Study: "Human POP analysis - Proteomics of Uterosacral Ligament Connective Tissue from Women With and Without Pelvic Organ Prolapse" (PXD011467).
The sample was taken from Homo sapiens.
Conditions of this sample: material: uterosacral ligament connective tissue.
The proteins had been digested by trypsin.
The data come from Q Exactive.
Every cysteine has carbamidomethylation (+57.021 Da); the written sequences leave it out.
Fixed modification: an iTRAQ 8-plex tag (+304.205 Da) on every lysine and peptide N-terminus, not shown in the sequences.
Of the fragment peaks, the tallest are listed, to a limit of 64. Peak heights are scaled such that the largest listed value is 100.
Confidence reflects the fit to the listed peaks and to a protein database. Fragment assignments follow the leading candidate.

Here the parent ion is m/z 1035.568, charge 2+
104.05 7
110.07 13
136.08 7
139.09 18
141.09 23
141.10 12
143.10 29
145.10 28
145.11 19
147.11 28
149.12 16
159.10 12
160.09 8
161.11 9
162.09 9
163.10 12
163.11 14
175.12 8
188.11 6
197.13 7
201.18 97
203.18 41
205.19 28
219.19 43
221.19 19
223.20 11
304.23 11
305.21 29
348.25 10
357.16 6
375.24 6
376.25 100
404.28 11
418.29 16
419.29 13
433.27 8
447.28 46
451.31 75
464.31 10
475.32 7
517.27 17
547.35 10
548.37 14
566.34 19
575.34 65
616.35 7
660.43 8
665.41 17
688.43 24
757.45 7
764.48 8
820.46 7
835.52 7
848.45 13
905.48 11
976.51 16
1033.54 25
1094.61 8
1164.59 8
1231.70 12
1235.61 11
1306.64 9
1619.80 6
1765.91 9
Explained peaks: {"immonium M": 104.05, "tag ion": 305.21, "a1": 348.25, "b1": 376.25, "a2": 419.29, "b2": 447.28, "y1": 451.31, "a3": 547.35, "y2": 566.34, "b3": 575.34, "a4": 660.43, "y3": 665.41, "b4": 688.43, "y4": 764.48, "a5": 820.46, "y5": 835.52, "b5": 848.45, "b6": 905.48, "b7": 976.51, "b8": 1033.54, "y8": 1094.61, "b9": 1164.59, "b10": 1235.61, "b11": 1306.64, "b14": 1619.80}
Leading candidate: AAQLCGAGMAAVVDK [99%]
Modified residues: only the fixed ones | Calculated monoisotopic mass: 2069.1223 Da | Matched intensity: 46% | Bonds covered: 14 of 14 | From protein: Hexokinase-1 (HK1, P19367) | Protein positions: 830-844 | Observed mass: 2069.121 Da | Order not shown by the fragments: none